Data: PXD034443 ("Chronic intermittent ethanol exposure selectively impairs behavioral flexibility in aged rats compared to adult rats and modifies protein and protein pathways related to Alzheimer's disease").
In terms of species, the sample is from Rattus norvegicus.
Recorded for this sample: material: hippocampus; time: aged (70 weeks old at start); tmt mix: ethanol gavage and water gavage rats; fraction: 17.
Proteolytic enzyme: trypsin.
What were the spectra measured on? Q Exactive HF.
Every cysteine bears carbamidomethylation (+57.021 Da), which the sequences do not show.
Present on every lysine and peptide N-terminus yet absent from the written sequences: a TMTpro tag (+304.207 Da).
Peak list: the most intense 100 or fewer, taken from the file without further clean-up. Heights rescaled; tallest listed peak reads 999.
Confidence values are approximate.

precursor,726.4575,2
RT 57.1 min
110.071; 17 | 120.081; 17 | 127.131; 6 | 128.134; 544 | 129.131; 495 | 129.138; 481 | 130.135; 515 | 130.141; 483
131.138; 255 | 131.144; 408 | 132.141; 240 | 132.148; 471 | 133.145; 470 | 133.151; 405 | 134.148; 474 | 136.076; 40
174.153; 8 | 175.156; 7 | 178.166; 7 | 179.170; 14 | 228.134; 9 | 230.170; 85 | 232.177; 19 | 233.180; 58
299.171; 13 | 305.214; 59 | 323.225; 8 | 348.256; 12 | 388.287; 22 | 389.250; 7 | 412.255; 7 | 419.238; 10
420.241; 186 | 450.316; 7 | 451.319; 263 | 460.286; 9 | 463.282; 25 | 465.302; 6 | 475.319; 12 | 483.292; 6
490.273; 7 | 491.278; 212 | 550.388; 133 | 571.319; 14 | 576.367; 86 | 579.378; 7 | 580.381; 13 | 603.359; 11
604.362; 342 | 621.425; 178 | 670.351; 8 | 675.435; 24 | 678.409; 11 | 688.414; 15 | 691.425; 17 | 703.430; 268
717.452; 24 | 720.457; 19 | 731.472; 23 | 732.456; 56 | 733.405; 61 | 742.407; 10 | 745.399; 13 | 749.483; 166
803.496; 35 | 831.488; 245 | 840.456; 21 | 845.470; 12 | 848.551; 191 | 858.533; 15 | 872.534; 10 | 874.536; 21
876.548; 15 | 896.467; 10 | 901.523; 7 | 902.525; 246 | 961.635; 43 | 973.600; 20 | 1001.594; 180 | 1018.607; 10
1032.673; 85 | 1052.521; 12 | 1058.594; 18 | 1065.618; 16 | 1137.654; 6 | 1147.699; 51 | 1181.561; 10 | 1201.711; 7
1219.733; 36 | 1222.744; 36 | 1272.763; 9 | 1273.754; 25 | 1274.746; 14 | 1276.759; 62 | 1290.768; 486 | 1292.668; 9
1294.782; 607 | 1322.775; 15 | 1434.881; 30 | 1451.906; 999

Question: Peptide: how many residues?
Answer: It has 8 residues.

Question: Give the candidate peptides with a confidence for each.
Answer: DAIVQAVK [0.99]

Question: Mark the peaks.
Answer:
127.13  tag reporter
128.13  tag reporter
129.13  tag reporter
129.14  tag reporter
130.14  tag reporter
130.14  tag reporter
131.14  tag reporter
131.14  tag reporter
132.14  tag reporter
132.15  tag reporter
133.15  tag reporter
133.15  tag reporter
134.15  tag reporter
228.13  internal-VQ
299.17  internal-VQA
305.21  tag ion
412.26  internal-AIVQ
420.24  b1
451.32  y1
463.28  a2
491.28  b2
550.39  y2
576.37  a3
604.36  b3
621.43  y3
675.44  a4
703.43  b4
717.45  precursor-18^2
731.47  y4-18
732.46  y4-17
749.48  y4
803.50  a5
831.49  b5
848.55  y5
874.54  a6
902.53  b6
961.64  y6
973.60  a7
1001.59  b7
1032.67  y7
1451.91  precursor

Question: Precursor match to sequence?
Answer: Calculated m/z 726.4575 implies an error of 0.0 ppm.

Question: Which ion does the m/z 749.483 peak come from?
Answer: It is y4 at m/z 749.483: the last 4 residues (QAVK), charge 1+.

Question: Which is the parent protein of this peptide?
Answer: Transketolase (Tkt, P50137), residues 610 to 617.

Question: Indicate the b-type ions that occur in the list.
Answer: b1, b2, b3, b4, b5, b6 and b7.